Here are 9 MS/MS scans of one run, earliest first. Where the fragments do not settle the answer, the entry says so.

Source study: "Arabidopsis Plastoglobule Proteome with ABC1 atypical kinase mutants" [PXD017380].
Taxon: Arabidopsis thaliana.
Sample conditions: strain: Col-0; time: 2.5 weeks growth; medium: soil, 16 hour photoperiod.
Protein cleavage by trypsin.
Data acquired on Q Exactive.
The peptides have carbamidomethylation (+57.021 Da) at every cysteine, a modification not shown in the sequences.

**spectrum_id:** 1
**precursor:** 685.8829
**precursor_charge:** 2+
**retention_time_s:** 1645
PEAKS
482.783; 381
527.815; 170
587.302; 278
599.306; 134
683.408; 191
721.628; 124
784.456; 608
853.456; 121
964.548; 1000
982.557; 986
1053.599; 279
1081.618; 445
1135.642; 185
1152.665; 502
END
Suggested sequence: VKVVEQTPTVAEA
How sure: strong
Modified residues: none
Precursor error: +4.3 ppm
Share of listed intensity explained: 78%
Order taken from the database: V1-Q6, P8-T9, E12-A13
Labelled peaks:
* 964.55 = b9-H2O+
* 982.56 = b9+
* 784.46 = b7+
* 1152.67 = b11+
* 1081.62 = b10+
* 587.30 = y6+
* 683.41 = b6+
* 1135.64 = b11-NH3+

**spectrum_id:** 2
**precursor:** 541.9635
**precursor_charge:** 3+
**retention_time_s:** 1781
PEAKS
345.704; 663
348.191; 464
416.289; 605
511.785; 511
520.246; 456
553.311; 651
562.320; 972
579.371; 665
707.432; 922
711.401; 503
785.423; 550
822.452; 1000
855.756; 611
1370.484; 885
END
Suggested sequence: SDGKLTSLDQYIKR
How sure: strong
Modified residues: none
Precursor error: +3.6 ppm
Share of listed intensity explained: 73%
Order taken from the database: S1-D2, G3-L5, S7-L8, Y11-R14
Labelled peaks:
* 822.45 = y6+
* 562.32 = y9++
* 707.43 = y5+
* 579.37 = y4+
* 345.70 = y5-NH3++
* 553.31 = y9-H2O++
* 785.42 = b8-NH3+
* 511.79 = y8++
* 711.40 = y12++
* 520.25 = int(LDQY)

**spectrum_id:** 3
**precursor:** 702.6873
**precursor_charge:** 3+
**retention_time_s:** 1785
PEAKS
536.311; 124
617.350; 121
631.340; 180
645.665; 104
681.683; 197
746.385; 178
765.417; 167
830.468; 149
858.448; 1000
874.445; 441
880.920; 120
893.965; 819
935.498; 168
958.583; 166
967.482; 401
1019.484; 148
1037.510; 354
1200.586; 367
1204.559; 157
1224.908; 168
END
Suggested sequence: TAM[Oxidation]AGEDVEDIKAKVEAANK
How sure: strong
Modified residues: oxidation on M3
Precursor error: +4.3 ppm
Share of listed intensity explained: 52%
Order taken from the database: T1-A2, G5-E6, D7-I11, A13-K14, V15-K20
Labelled peaks:
* 858.45 = y16++
* 893.97 = y17++
* 967.48 = y18++
* 631.34 = y6+
* 765.42 = y14++
* 958.58 = y9+
* 830.47 = y8+

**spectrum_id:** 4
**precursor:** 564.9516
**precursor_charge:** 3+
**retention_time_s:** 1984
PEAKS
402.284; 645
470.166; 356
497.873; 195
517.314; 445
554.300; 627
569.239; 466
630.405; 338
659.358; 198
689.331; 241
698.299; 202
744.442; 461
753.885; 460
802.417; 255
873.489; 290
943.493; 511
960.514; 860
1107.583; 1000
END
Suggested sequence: WGDQVFSENLDVRK
How sure: very strong
Modified residues: none
Precursor error: +3.7 ppm
Share of listed intensity explained: 88%
Order taken from the database: G2-V5, V12-K14
Labelled peaks:
* 1107.58 = y9+
* 960.51 = y8+
* 402.28 = y3+
* 554.30 = y9++
* 943.49 = y8-NH3+
* 569.24 = b5-NH3+
* 744.44 = y6+
* 753.89 = y13++
* 517.31 = y4+
* 470.17 = b4-NH3+
* 630.41 = y5+
* 873.49 = y7+
* 659.36 = y11-NH3++

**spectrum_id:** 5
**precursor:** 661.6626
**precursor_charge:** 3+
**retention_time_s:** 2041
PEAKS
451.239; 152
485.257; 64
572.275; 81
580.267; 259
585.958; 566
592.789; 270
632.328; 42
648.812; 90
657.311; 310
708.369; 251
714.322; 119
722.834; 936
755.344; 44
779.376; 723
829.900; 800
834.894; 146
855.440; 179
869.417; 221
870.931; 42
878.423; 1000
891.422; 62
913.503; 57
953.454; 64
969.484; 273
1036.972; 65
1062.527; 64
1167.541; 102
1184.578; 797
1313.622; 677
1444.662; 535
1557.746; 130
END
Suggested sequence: LNPTLMESQNFKEFER
How sure: very strong
Modified residues: none
Precursor error: +4.6 ppm
Share of listed intensity explained: 92%
Order taken from the database: L1-N2, S8-Q9, F14-R16
Labelled peaks:
* 878.42 = y14++
* 722.83 = y11++
* 829.90 = y13++
* 1184.58 = y9+
* 779.38 = y12++
* 1313.62 = y10+
* 585.96 = y14+++
* 1444.66 = y11+
* 657.31 = y10++
* 969.48 = y7+
* 592.79 = y9++
* 580.27 = y4+
* 708.37 = y5+
* 869.42 = b8-NH3+
* 855.44 = y6+
* 451.24 = y3+
* 1557.75 = y12+
* 714.32 = y11-NH3++
* 1167.54 = y9-NH3+
* 572.28 = int(PTLME)

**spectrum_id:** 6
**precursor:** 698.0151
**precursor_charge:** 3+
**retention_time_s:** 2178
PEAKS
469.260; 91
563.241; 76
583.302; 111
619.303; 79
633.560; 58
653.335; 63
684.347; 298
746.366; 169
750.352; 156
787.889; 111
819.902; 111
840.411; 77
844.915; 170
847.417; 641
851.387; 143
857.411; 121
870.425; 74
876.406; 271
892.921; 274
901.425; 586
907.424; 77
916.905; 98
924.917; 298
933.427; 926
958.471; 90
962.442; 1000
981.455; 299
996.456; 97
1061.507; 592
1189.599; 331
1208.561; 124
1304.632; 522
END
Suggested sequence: LLNNM[Oxidation]SVDKVDYTNFFR
How sure: very strong
Modified residues: oxidation on M5
Precursor error: +6.7 ppm
Share of listed intensity explained: 68%
Order taken from the database: N4-V7, F15-R17
Labelled peaks:
* 962.44 = y7+
* 933.43 = y15++
* 847.42 = y6+
* 1061.51 = y8+
* 1304.63 = y10+
* 1189.60 = y9+
* 981.46 = y16-NH3++
* 924.92 = y15-NH3++
* 684.35 = y5+
* 876.41 = y14++
* 746.37 = b13-H2O++
* 583.30 = y4+
* 469.26 = y3+

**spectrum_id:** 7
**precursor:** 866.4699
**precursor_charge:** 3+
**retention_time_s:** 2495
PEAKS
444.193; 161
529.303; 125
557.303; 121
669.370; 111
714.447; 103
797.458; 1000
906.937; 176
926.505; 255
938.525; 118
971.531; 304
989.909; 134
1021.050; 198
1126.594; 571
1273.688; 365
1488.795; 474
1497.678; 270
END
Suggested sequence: ALDSGIVAQAALDVFTVEPPVKDNK
How sure: strong
Modified residues: none
Precursor error: +5.0 ppm
Share of listed intensity explained: 66%
Order taken from the database: A1-I6, A8-A10, A11-V14, T16-E18, P19-K25
Labelled peaks:
* 797.46 = y7+
* 1126.59 = y10+
* 1273.69 = y11+
* 971.53 = y18++
* 926.51 = b10+
* 1021.05 = y19++
* 529.30 = a6+
* 557.30 = b6+

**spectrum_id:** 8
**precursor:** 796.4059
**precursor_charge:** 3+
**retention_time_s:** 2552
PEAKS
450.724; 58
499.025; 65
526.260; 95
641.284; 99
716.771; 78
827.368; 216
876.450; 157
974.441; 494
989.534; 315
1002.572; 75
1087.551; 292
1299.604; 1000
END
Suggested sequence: LYADKADVLVPDIFWDYTSR
How sure: strong
Modified residues: none
Precursor error: +4.8 ppm
Share of listed intensity explained: 81%
Order taken from the database: L1-V8, P11-I13, Y17-R20
Labelled peaks:
* 1299.60 = y10+
* 974.44 = y7+
* 989.53 = b9+
* 827.37 = y6+
* 876.45 = b8+
* 641.28 = y5+
* 526.26 = y4+

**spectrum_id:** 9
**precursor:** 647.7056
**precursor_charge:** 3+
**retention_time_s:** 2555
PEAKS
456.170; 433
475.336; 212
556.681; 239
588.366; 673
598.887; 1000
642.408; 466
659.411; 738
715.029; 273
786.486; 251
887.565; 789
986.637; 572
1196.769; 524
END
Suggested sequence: ESQEALSPLVDLALKLSK
How sure: weak
Labelled peaks:
* 598.89 = y11++
* 887.57 = y8+
* 986.64 = y9+
* 1196.77 = y11+
* 642.41 = y12++
* 456.17 = b4-H2O+
* 475.34 = y4+